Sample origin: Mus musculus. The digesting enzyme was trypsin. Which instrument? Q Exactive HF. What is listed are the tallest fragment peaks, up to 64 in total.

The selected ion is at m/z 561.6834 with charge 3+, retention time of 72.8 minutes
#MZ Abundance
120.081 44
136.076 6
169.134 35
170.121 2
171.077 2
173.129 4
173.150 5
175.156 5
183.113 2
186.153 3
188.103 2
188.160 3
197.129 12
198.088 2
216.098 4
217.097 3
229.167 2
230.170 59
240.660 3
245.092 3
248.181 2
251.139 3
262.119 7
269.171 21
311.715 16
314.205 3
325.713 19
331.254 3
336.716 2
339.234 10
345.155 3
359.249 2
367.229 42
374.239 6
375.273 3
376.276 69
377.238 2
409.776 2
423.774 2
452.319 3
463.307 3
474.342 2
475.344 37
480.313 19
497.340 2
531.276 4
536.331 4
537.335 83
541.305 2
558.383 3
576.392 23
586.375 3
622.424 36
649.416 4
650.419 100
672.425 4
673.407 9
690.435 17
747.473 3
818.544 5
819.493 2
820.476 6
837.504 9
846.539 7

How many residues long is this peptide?
Length: 11 residues.

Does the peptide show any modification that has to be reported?
Yes. To be listed: a TMT 6/10/11-plex tag on the N-terminus and a TMT 6/10/11-plex tag on K11.

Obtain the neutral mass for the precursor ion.
Applying (m/z − 1.00728) × 3 yields 1682.028 Da.

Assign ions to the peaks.
376.276 y1
475.344 y2
576.392 y3
690.435 y4
837.504 y5
367.229 b1
480.313 b2
240.660 b2++
537.335 b3
269.171 b3++
650.419 b4
325.713 b4++
747.473 b5
374.239 b5++
846.539 b6
423.774 b6++
359.249 y1-NH3
558.383 y3-H2O
672.425 y4-H2O
673.407 y4-NH3
336.716 y4-H2O++
819.493 y5-H2O
820.476 y5-NH3
339.234 a1
452.319 a2
622.424 a4
818.544 a6
169.134 PV-CO internal
188.103 NT-CO internal
197.129 PV internal
198.088 NT-H2O internal
216.098 NT internal
262.119 FN internal
120.081 Imm-F
230.170 whole tag

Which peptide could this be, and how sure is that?
[TMT6plex]-HLGLPVFNTVK[TMT6plex] [confident, 99%]

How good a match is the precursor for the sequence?
We calculate m/z 561.6834, so the error is -0.1 ppm.

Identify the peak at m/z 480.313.
What appears at m/z 480.313 is b2, namely the first 2 residues (HL), charge 1+.

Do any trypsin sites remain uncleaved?
Missed cleavages: none.

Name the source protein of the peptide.
Succinate--CoA ligase [ADP/GDP-forming] subunit alpha, mitochondrial (Suclg1, Q9WUM5), residues 95 to 105.